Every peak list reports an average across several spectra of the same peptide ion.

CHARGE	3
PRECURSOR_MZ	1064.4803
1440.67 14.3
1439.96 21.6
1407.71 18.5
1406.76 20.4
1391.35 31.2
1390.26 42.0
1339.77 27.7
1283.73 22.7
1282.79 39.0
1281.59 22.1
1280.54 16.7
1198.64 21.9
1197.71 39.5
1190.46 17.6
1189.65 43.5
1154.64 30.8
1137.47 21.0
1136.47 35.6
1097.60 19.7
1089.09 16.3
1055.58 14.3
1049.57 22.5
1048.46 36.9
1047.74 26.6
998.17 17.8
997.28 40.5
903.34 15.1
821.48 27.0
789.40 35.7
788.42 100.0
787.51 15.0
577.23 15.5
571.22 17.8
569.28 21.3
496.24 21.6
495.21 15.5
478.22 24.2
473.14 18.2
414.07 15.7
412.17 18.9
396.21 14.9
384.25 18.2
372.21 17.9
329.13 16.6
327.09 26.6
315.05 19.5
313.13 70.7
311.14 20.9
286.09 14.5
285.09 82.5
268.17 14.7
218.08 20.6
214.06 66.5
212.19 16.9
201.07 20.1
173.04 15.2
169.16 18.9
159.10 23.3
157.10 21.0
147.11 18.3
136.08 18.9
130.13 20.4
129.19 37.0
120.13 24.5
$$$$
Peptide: VGGVVTNWALVSMN(deam)HDTQSC(cam)MDPNVMEAK
Probability: 0.50
Other possibilities: VGGVVTNWALVSMNHDTQ(deam)SC(cam)MDPNVMEAK (0.35); VGGVVTN(deam)WALVSMNHDTQSC(cam)MDPNVMEAK (0.10)
Too few site-determining ions to place the modification firmly.
Fragment annotation, taking the likeliest candidate: {"147.11": "y1", "218.08": "y2", "478.22": "y4", "577.23": "y5", "788.42": "y7", "903.34": "y8", "1281.59": "y11", "1048.46": "y18(2+)", "1154.64": "y20(2+)", "1282.79": "y22(2+)", "1439.96": "y25(2+)", "157.10": "b2", "214.06": "b3", "313.13": "b4", "412.17": "b5", "201.07": "y2-NH3", "329.13": "y3-H2O", "1089.09": "y19-H2O(2+)", "495.21": "b6-H2O", "384.25": "a5", "129.19": "a2 or y1-H2O", "1136.47": "b21-H2O(2+) or b21-NH3(2+)", "159.10": "imm(W)", "789.40": "y7 13C"}

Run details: Sample: Zea mays. The technique used to fragment the peptides was HCD. The fragment scans are low resolution (about ±0.5 m/z).